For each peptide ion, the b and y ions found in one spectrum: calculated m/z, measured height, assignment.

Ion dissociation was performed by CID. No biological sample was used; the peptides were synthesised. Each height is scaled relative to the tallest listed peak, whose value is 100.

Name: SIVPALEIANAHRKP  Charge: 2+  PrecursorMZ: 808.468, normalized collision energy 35
300.192 (2) [b(3)+] | 400.267 (4) [y(3)+] | 518.288 (1) [y(9)++] | 537.326 (13) [y(4)+] | 574.830 (3) [y(10)++] | 581.366 (2) [b(6)+] | 608.363 (5) [y(5)+] | 608.838 (2) [b(12)++] |
610.349 (4) [y(11)++] | 658.875 (72) [y(12)++] | 686.888 (12) [b(13)++] | 708.410 (9) [y(13)++] | 710.408 (3) [b(7)+] | 722.406 (7) [y(6)+] | 750.936 (100) [b(14)++] | 764.952 (4) [y(14)++] |
793.443 (9) [y(7)+] | 823.492 (1) [b(8)+] | 894.529 (2) [b(9)+] | 906.527 (7) [y(8)+] | 1035.569 (6) [y(9)+] | 1079.609 (1) [b(11)+] | 1148.653 (2) [y(10)+] | 1216.668 (4) [b(12)+] |
1219.691 (1) [y(11)+] | 1316.743 (13) [y(12)+] | 1372.770 (5) [b(13)+]